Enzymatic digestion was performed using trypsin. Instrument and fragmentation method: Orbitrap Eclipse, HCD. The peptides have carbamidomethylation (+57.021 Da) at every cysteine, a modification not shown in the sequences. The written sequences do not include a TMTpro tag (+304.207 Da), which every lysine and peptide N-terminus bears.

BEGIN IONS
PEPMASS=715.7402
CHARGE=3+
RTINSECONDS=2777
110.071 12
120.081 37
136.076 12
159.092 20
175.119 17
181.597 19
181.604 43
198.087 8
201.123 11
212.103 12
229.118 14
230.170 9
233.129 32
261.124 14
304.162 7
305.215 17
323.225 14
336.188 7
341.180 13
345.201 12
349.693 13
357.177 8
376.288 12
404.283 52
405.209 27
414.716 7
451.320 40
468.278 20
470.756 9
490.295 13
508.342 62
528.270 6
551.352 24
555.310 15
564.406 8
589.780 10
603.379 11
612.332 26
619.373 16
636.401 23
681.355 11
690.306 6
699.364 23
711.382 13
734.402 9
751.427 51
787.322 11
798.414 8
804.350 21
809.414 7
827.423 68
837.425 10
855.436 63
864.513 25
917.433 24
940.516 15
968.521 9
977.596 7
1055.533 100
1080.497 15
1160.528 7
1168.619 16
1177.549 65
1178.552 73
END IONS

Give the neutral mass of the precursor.
It comes to 2144.199 Da, via (m/z − 1.00728) × 3.

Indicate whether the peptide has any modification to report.
No modifications to list.

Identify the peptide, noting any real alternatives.
YSGSQIDILIDQGK
Confidence in the match: 0.99

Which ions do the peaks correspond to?
mz,ion
136.08,imm Y
305.22,whole tag
357.18,int(QID)
451.32,y1
468.28,b1
508.34,y2
555.31,b2
612.33,b3
619.37,y3-NH3
636.40,y3
681.36,b4-H2O
699.36,b4
734.40,y4-NH3
751.43,y4
809.41,b5-H2O
827.42,b5
864.51,y5
977.60,y6
1055.53,b7
1168.62,b8

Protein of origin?
S-formylglutathione hydrolase (Esd, Q9R0P3), residues 211 to 224.

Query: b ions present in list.
b1, b2, b3, b4, b5, b7 and b8.

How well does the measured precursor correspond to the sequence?
The calculated m/z is 715.7398, so the error is +0.6 ppm.